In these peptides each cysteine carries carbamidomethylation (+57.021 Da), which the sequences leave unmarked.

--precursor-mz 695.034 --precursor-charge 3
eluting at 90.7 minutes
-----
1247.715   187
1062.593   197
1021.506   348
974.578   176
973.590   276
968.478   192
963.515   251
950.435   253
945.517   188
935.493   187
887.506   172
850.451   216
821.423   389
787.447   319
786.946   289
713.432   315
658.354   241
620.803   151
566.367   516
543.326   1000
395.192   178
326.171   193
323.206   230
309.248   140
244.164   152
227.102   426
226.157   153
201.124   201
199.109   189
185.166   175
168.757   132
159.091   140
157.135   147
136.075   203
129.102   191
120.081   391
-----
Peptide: ELAAGHIASLVAEYDPVATR (prob. 90%)
Chemical formula: C92H147N25O30; Monoisotopic mass: 2082.0746 Da; Intensity explained: 33%; Backbone bonds with an ion: 6 of 19; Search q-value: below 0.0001; Species: Toxoplasma gondii; Observed mass: 2082.080 Da; Residues the ladder does not order: E1-S9, A12-E13, P16-R20
Matched peaks: {"Imm-Y": 136.08, "y5": 543.33, "y6": 658.35, "y7": 821.42, "b9": 850.45, "b10-H2O": 945.52, "b10": 963.52, "y9": 1021.51, "b11": 1062.59}

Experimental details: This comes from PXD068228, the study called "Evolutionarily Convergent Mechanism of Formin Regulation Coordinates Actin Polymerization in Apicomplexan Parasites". Material from Toxoplasma gondii ME49 was analysed. Sample conditions: strain: ME49; extract: in-gel tryptic digest. Protease: trypsin. The experiment used Orbitrap Eclipse as its mass spectrometer.